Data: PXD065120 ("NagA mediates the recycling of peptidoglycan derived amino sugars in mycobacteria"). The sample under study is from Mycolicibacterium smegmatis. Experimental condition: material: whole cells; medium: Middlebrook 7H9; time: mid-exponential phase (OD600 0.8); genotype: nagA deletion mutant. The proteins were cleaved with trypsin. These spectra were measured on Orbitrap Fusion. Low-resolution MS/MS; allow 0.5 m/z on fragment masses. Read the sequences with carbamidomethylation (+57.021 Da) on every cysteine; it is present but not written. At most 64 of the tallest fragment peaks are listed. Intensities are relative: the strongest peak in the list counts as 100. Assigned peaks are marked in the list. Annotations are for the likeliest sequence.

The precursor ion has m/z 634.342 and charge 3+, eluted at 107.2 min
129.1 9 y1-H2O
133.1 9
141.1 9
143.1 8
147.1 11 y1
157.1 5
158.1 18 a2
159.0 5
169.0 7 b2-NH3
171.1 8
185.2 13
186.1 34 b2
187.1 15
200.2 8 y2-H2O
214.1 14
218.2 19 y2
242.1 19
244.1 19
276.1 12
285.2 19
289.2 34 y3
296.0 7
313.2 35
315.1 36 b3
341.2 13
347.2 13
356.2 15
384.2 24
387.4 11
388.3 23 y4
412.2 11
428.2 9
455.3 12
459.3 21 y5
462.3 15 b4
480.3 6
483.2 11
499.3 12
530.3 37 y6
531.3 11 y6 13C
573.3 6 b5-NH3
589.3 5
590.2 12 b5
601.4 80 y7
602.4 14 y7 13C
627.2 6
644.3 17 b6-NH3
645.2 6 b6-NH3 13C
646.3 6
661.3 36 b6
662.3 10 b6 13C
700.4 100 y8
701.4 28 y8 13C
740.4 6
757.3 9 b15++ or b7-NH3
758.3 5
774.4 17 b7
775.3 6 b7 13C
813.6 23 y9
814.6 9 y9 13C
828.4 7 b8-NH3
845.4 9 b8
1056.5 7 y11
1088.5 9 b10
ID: NAEFQALADQIVAAAVAAK (near certain)
PTMs: none
Formula: C84H137N23O27
Calculated mass: 1900.0054 Da
Bond coverage: 16 of 18
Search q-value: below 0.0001
Precursor neutral mass: 1900.004 Da
Stretches of unproven order: N1-A2, D9-Q10